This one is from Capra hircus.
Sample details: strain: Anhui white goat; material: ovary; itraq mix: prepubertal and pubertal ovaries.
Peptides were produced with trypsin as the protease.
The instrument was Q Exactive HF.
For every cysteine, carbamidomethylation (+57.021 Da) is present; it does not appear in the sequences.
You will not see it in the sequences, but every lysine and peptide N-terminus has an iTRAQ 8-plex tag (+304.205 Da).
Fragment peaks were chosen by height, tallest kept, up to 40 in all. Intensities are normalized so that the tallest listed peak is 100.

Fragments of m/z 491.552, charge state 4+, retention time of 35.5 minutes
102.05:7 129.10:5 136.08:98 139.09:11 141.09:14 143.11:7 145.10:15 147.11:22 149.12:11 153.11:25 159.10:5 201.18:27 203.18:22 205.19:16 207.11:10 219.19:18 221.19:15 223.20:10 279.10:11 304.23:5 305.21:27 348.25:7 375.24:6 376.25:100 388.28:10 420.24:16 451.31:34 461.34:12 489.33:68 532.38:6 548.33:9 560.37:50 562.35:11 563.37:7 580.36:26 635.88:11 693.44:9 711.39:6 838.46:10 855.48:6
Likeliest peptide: ALAYDKLEK
Estimated confidence: 99%
Could also be: none
PTMs: only the fixed ones; Calculated mass: 1962.1918 Da; Explained intensity: 65%; Bond coverage: 7 of 8
Marked peaks: b1 (376.25), imm. Y (136.08), b2 (489.33), b3 (560.37), y1 (451.31), cleaved tag (305.21), y2 (580.36), a2 (461.34), b6^2 (635.88), y2-H2O (562.35), int(YD) (279.10), b5 (838.46), y3 (693.44), int(DK) (548.33), y4^2 (563.37), a1 (348.25), imm. E (102.05), a3 (532.38), int(YDK) (711.39)